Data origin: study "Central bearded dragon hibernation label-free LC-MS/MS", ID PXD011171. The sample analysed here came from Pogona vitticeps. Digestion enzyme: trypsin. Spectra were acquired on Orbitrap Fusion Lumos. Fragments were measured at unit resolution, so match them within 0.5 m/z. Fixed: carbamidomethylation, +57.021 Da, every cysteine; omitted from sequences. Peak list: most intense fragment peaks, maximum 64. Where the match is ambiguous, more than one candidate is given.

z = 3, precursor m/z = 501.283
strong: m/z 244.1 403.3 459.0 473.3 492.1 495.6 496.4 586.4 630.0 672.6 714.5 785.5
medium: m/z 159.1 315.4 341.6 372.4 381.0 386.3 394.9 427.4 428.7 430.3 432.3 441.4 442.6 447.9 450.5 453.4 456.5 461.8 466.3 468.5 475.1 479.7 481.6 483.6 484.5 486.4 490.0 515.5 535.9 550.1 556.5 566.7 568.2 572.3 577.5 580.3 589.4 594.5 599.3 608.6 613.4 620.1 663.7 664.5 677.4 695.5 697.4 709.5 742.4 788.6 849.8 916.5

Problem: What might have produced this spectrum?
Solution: SAKKSSQAQISAAPK
Confidence: near certain

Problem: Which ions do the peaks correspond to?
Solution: 244.1: y2, 386.3: y4, 473.3: y5, 586.4: y6, 714.5: y7, 785.5: y8, 608.6: y12^2, 672.6: y13^2, 159.1: b2, 589.4: b6, 394.9: b8^2, 916.5: b9, 459.0: b9^2, 515.5: b10^2, 594.5: b12^2, 630.0: b13^2, 495.6: precursor-H2O^3